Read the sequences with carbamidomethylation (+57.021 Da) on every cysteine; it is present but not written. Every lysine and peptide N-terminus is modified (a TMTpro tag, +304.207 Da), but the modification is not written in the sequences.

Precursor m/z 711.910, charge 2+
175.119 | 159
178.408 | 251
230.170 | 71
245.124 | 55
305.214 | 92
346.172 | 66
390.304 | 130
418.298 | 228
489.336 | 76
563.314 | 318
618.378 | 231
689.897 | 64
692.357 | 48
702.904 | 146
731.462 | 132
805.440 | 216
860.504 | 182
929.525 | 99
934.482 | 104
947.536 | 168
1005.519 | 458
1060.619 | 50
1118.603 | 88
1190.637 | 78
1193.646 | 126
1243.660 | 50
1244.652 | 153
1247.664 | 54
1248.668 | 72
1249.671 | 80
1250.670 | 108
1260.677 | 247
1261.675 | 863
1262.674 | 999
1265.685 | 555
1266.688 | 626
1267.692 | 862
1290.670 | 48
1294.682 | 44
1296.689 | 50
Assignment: IAELESLTSR (confidence 0.99)
Molecular formula: C55[13C]7H108N14[15N]2O21
Monoisotopic mass: 1421.8050 Da
Explained intensity: 35%
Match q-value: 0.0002
Residues the ladder does not order: T8-S9
Peak annotations: 175.119: y_1; 563.314: y_5; 692.357: y_6; 805.440: y_7; 934.482: y_8; 1005.519: y_9; 418.298: b_1; 489.336: b_2; 618.378: b_3; 731.462: b_4; 860.504: b_5; 947.536: b_6; 1060.619: b_7; 245.124: y_2-NH3; 346.172: y_3-NH3; 929.525: b_6-H2O; 390.304: a_1; 702.904: parent-H2O²⁺; 305.214: tag ion

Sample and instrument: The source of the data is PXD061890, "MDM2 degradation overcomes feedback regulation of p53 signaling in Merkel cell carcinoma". The sample was sourced from Homo sapiens. Digest: trypsin. Fragmentation was carried out by HCD, with Orbitrap Fusion Lumos as the instrument.